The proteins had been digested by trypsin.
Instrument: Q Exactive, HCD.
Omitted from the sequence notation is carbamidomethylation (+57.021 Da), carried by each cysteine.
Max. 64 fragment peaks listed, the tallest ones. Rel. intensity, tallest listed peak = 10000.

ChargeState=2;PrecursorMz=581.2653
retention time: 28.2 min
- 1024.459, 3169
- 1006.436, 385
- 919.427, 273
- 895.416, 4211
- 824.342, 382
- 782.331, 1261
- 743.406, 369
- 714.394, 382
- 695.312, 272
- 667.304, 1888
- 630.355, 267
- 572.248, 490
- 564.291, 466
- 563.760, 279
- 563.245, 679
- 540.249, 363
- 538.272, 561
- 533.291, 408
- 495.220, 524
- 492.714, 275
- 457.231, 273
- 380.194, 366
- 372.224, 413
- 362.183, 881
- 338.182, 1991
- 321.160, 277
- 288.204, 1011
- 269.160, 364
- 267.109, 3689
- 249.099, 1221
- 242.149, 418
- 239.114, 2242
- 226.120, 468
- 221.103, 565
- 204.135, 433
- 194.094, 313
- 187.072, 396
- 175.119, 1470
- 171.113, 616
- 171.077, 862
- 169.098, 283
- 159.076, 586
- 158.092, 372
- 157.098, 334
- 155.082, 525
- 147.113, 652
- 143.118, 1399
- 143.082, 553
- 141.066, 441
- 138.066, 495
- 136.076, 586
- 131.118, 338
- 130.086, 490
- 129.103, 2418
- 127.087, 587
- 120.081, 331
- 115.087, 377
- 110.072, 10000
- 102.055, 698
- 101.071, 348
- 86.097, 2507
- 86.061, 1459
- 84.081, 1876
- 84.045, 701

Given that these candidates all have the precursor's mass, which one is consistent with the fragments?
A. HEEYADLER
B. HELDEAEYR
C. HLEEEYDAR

B
The b and y ions that match come to 4 for A, 10 for B and 4 for C.

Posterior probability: 99%
Ion assignments: 110.07 (imm H) | 895.42 (y7) | 267.11 (b2) | 1024.46 (y8) | 86.10 (imm L/I) | 239.11 (a2) | 338.18 (y2) | 667.30 (y5) | 175.12 (y1) | 782.33 (y6) | 249.10 (b2-H2O) | 362.18 (b3-H2O) | 84.05 (imm E-H2O) | 102.06 (imm E) | 136.08 (imm Y) | 495.22 (b4) | 824.34 (b7) | 158.09 (y1-NH3) | 380.19 (b3) | 321.16 (y2-NH3)